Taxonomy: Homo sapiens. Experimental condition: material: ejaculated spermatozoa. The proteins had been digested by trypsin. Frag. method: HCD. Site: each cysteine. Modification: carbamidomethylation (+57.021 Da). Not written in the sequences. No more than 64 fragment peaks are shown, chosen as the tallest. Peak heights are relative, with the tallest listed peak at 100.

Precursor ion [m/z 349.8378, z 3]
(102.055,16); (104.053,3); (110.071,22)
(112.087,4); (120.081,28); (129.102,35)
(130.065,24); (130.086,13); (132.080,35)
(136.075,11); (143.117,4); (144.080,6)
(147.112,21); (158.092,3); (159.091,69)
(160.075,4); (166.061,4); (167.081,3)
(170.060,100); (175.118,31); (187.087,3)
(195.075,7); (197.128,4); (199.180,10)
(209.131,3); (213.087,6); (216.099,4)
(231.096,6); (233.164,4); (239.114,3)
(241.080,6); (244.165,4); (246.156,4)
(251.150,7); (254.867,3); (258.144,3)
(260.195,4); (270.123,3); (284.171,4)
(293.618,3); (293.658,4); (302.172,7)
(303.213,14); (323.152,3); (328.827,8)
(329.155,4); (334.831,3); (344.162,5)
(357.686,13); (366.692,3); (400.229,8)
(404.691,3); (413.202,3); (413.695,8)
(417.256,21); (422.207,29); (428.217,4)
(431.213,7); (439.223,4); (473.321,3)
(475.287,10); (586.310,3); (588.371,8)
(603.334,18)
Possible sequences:
* WEEWNKR, 0.99
Modifications: none | Chemical formula: C48H66N14O13 | Precursor error: -1.7 ppm | Share of listed intensity explained: 36% | Cleavages seen: 6 of 6 | From protein: Adenylate kinase 7 (AK7, Q96M32) | Position in protein: 655-661 | Stretches of unproven order: none
Labelled peaks: [(102.055, "Imm-E"), (112.087, "Imm-R-NH3"), (158.092, "y1-NH3+"), (159.091, "Imm-W"), (175.118, "y1+"), (209.131, "y3++"), (293.658, "y4-NH3++"), (302.172, "y4++"), (303.213, "y2+"), (344.162, "parent-NH3+++"), (357.686, "y5-H2O++"), (366.692, "y5++"), (400.229, "y3-NH3+"), (417.256, "y3+"), (422.207, "y6-H2O++"), (431.213, "y6++"), (586.310, "y4-NH3+"), (603.334, "y4+")]